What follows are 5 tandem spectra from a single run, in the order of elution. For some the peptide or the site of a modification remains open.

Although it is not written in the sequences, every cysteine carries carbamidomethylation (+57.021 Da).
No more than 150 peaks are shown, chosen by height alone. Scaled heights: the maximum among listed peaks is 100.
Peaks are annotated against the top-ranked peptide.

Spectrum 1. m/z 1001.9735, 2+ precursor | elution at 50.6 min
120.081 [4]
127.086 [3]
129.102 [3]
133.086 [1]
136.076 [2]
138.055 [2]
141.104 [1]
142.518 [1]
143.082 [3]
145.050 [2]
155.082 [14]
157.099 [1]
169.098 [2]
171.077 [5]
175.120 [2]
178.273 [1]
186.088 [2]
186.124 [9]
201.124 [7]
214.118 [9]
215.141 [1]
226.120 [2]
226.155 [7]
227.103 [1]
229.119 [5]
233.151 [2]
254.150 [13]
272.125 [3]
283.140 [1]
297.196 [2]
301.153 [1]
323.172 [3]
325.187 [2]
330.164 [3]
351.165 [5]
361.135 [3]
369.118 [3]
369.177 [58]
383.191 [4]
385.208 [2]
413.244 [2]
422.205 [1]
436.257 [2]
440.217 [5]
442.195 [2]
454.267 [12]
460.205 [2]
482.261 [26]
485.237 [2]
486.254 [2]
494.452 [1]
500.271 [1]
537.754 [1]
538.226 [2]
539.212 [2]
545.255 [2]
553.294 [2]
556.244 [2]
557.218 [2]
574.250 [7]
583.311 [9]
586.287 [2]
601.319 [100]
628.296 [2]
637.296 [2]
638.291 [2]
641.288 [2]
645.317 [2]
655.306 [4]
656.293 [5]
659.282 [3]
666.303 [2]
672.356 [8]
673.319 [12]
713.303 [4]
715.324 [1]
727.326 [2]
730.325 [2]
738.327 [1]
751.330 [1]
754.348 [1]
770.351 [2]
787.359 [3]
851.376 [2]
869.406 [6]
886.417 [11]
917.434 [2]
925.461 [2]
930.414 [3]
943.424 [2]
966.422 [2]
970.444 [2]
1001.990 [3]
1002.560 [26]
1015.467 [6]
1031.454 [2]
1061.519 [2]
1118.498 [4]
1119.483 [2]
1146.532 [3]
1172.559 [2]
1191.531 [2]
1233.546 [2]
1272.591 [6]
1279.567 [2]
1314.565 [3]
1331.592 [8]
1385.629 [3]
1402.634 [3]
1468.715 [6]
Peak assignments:
127.086,internal PG-CO
129.102,internal GV-CO
141.104,internal AP-CO
143.082,internal AA
155.082,internal PG
157.099,internal GV
169.098,internal AP
186.088,internal NA
186.124,a2
201.124,internal VE-CO
214.118,b2
215.141,y2-H2O
226.120,internal APG
229.119,internal VE
233.151,y2
254.150,internal PGV
272.125,internal GDV
283.140,b3-H2O
301.153,b3
325.187,internal APGV
330.164,y3-H2O
361.135,internal STGD
369.177,internal PGVD
385.208,internal GVDL
442.195,b5-NH3
482.261,internal PGVDL
486.254,y5-H2O
556.244,b6-H2O
557.218,b6-NH3
574.250,b6
583.311,y6-H2O
601.319,y6
645.317,a7
655.306,b7-H2O
656.293,b7-NH3
672.356,y7
673.319,b7
787.359,b8
869.406,b9-NH3
886.417,b9
1015.467,b10
1146.532,b11
1314.565,b13-NH3
1331.592,b13
1385.629,b14-NH3
1402.634,b14
Call: NVSTGDVNVEMNAAPGVDLT
Confidence: near certain
Not ruled out: none found
Mods: none; Elemental formula: C82H135N23O33S; Matched intensity: 67%; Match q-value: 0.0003; Protein match: Keratin, type I cytoskeletal 10 (KRT10, P13645); Residues whose order the peaks leave open: N1-V2, T4-D6, N12-A13, P15-D18, L19-T20

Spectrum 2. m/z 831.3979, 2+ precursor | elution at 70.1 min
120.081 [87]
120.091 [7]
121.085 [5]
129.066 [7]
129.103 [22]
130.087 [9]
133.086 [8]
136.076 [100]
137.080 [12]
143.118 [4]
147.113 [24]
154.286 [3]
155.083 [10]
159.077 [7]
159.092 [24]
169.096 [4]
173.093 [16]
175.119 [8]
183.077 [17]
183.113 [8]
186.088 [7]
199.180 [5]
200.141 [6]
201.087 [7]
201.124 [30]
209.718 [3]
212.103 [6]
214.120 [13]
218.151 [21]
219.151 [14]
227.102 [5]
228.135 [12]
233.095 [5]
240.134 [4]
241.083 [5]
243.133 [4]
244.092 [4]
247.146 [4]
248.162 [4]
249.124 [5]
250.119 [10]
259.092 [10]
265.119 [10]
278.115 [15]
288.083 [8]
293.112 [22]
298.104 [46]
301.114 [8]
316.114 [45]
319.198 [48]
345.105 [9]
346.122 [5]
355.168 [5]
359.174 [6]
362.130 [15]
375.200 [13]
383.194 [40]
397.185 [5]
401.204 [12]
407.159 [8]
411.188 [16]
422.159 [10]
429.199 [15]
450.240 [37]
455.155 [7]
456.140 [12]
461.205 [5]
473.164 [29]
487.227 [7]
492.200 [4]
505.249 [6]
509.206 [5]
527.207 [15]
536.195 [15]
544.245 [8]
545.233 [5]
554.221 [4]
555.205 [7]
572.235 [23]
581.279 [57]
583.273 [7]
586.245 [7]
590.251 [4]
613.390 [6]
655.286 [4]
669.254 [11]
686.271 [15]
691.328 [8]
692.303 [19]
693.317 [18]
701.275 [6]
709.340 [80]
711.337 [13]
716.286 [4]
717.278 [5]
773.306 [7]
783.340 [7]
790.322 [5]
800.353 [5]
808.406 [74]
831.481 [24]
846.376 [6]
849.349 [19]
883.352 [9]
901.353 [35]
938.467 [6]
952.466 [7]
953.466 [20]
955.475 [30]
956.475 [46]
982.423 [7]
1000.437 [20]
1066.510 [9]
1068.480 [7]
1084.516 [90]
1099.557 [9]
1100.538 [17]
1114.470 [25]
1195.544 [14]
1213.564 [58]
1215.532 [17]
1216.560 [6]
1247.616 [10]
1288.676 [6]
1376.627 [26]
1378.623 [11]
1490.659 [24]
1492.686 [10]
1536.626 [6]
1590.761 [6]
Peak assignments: none
Call: unknown

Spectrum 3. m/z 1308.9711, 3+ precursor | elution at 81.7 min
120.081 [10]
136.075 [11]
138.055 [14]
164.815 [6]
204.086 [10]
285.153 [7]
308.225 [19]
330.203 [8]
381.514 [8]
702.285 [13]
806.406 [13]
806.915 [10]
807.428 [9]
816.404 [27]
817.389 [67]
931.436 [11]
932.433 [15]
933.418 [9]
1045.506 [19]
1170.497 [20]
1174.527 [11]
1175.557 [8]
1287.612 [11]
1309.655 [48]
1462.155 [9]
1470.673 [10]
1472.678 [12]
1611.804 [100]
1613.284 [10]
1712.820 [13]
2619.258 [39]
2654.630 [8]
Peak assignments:
702.285,b8
806.406,y14²⁺
806.915,y14²⁺ 13C
817.389,y7
1045.506,y9
1174.527,y10
1287.612,y11
1470.673,b15
1611.804,y14
1712.820,y15
Call: SGGVCGPSPPCITTVSVNESLLTPLNLEIDPN(deam)AQCVK
Confidence: long shot
Not ruled out: SGGVCGPSPPCITTVSVNESLLTPLNLEIDPNAQ(deam)CVK - long shot
The site of the modification is ambiguous.

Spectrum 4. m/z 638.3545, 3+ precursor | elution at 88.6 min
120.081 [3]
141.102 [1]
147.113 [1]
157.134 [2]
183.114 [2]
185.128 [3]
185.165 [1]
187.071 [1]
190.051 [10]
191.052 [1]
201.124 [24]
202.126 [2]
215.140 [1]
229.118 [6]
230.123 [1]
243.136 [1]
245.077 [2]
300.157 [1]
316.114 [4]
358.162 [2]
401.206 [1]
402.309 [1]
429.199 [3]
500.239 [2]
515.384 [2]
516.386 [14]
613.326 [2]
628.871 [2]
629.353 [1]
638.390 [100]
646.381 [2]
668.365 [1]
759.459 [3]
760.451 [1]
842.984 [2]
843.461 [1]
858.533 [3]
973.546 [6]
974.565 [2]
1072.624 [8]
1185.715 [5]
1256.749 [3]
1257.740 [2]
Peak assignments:
147.113,y1
157.134,internal LA-CO
185.128,internal LA
187.071,internal AD
201.124,a2
202.126,a2 13C
215.140,internal EL-CO
229.118,b2
230.123,b2 13C
243.136,internal EL
245.077,internal DE
300.157,b3
316.114,internal ADE
358.162,internal DEL
402.309,y3
429.199,internal LADE
628.871,y11²⁺
629.353,y5-NH3
646.381,y5
759.459,y6
842.984,y15²⁺
858.533,y7
973.546,y8
1072.624,y9
1185.715,y10
1256.749,y11
Call: DLADELALVDVIEDK(me)LK
Confidence: very likely
Not ruled out: none found
Mods: methylation on K15; Elemental formula: C85H145N19O30; Matched intensity: 38%; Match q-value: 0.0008; Protein match: L-lactate dehydrogenase A chain (LDHA, P00338); Residues whose order the peaks leave open: D1-L2, D4-L6, E13-D14, K15-L16

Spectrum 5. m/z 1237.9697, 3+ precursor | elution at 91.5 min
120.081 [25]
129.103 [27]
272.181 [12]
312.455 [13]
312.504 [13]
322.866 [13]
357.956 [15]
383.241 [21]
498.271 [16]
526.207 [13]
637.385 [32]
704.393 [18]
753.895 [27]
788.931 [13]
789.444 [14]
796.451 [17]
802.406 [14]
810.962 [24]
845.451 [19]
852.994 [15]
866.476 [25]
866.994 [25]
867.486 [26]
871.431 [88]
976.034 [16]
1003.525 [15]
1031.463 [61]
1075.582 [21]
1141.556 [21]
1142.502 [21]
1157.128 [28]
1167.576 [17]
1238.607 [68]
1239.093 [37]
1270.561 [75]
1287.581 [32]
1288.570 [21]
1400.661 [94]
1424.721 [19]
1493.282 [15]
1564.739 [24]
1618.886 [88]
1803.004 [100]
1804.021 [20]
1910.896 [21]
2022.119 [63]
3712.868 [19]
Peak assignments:
120.081,imm(F)
129.103,y1-H2O
383.241,y3
498.271,y4
871.431,y7
1031.463,y8
1142.502,y9-NH3
1270.561,y10-NH3
1287.581,y10
1400.661,y11
1618.886,b14
1803.004,b16
1804.021,b16 13C
Call: FK(me)DLGEENFKALVLIAFAQYLQQCPFEDHVK
Confidence: long shot
Not ruled out: FKDLGEENFK(me)ALVLIAFAQYLQQCPFEDHVK - long shot
The site of the modification is ambiguous.

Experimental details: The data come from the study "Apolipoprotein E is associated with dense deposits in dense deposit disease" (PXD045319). Species of origin: Homo sapiens. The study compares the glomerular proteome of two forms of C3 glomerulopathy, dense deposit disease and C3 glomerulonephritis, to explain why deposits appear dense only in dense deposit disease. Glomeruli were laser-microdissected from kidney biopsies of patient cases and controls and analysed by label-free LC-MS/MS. The digesting enzyme was trypsin.